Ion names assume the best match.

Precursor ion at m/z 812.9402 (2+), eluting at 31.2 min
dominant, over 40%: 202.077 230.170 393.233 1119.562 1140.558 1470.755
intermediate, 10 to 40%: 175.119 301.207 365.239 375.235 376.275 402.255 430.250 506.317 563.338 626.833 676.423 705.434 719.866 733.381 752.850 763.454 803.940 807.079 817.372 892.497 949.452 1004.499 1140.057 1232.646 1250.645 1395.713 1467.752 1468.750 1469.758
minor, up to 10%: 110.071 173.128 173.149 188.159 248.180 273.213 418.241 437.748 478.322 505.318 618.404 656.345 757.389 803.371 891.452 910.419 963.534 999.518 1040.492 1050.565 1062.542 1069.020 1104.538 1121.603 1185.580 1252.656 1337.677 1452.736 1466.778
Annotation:
* 175.12 = y1
* 375.24 = y3
* 733.38 = y7
* 949.45 = y9
* 1062.54 = y10
* 1119.56 = y11
* 1232.65 = y12
* 393.23 = b1
* 506.32 = b2
* 563.34 = b3
* 676.42 = b4
* 763.45 = b5
* 892.50 = b6
* 963.53 = b7
* 1050.57 = b8
* 1121.60 = b9
* 1250.65 = b10
* 1337.68 = b11
* 365.24 = a1
* 478.32 = a2
* 803.94 = precursor-H2O 2+
* 230.17 = whole tag
Best match: [+229.1629]-YLGLSEASAESIR, 50% / [+229.1629]-YIGLSEASAESLR, 50%
These differ only by I and L, which have the same mass.
Neutral mass: 1623.866 Da

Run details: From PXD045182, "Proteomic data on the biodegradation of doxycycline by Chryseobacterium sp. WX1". Sample species: Chryseobacterium sp. P567. The sample: strain: WX1; material: cells; time: 24 h; medium: doxycycline degradation medium. Digested with trypsin. Acquisition details: instrument Orbitrap Exploris 480, fragmentation HCD.